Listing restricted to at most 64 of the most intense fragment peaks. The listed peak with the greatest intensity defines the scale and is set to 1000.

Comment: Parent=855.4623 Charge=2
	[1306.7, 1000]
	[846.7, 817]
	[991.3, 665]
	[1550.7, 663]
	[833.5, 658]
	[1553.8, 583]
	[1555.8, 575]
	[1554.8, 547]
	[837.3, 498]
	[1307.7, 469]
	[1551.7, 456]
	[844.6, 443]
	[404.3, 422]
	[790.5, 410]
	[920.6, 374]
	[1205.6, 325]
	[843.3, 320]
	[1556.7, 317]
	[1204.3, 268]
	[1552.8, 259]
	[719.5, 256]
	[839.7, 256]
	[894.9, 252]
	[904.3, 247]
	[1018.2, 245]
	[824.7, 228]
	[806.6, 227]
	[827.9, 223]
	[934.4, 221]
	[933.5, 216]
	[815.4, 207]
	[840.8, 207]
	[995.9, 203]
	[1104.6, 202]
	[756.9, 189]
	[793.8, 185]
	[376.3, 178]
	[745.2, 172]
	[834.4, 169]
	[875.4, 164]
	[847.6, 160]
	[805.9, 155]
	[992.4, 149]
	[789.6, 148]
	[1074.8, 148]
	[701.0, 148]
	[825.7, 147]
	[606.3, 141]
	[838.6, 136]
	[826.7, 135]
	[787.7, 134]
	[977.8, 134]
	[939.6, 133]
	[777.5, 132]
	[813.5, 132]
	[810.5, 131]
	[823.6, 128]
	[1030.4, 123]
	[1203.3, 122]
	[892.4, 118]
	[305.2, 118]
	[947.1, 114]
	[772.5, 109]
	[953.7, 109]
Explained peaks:
790.5  y8
991.3  y10 +SN
1104.6  y11 +L
1205.6  y12 +T
1306.7  y13 +T
404.3  b1 +[TMTpro]-V
606.3  b3 +TT
719.5  b4 +L
806.6  b5 +S
920.6  b6 +N
376.3  a1
846.7  p-H2O++
992.4  y10 iso1
1307.7  y13 iso1
Top candidate: [TMTpro]-VTTLSNPMAASASR - fairly high
Mods: a TMTpro tag on the N-terminus | Chemical formula: C65[13C]7H125N19[15N]2O24S | Precursor mass error: -0.1 ppm | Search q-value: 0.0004 | Stretches of unproven order: P7-R14

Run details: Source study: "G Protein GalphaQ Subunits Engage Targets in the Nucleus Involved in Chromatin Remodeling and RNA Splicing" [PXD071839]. The material is from Homo sapiens. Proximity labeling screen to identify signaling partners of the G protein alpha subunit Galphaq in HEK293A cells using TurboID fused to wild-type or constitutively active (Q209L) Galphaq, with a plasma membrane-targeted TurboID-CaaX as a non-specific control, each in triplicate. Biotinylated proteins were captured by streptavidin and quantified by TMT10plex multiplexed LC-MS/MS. The sample: strain: HEK293A; material: cells; extract: streptavidin pulldown of biotinylated proteins; multiplexed conditions: Galphaq(Q209L)-TurboID, Galphaq(wild type)-TurboID, TurboID-CaaX control. Digestion enzyme: trypsin. MS2 spectra: CID, acquired on Orbitrap Fusion. The fragment scans are low resolution (about ±0.5 m/z).